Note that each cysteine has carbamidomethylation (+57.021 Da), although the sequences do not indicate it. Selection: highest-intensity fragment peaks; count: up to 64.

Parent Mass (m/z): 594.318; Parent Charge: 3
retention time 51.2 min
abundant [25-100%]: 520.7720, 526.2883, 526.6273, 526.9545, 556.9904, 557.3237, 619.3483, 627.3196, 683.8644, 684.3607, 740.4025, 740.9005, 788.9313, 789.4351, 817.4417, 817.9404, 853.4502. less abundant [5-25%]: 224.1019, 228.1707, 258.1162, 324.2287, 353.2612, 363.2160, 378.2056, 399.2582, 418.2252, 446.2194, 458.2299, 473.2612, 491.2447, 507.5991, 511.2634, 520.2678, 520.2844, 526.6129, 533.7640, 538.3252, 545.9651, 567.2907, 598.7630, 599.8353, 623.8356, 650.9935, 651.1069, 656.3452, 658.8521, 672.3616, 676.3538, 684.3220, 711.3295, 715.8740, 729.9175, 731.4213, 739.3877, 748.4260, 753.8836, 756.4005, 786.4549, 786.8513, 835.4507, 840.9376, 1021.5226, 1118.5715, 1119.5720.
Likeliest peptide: FGPLIVDWPHKQESK (prob. 0.99)
Formula: C84H125N21O22 | Calculated monoisotopic mass: 1779.9308 Da | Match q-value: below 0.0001 | Order not fixed by the main ion series: V6-D7, Q12-K15
Explained peaks: PLI internal 324.2287; PHK internal 363.2160; y7-H2O 2+ 418.2252; y4 491.2447; y8-H2O 2+ 511.2634; y8 2+ 520.2678; y13 3+ 526.2883; PLIVD internal 538.3252; y5 619.3483; y10 2+ 627.3196; y11 2+ 683.8644; y6-NH3 739.3877; y12 2+ 740.4025; y12 2+ 13C 740.9005; y6 756.4005; y13 2+ 788.9313; y13 2+ 13C 789.4351; y14 2+ 817.4417; y14 2+ 13C 817.9404; y7-H2O 835.4507; y7 853.4502; y8-H2O 1021.5226

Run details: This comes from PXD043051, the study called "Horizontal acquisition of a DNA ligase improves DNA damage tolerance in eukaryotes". The sample material stems from Adineta vaga. Conditions of this sample: material: whole animal soluble protein extract. Proteins were subjected to digestion with trypsin. MS/MS acquired on timsTOF Pro.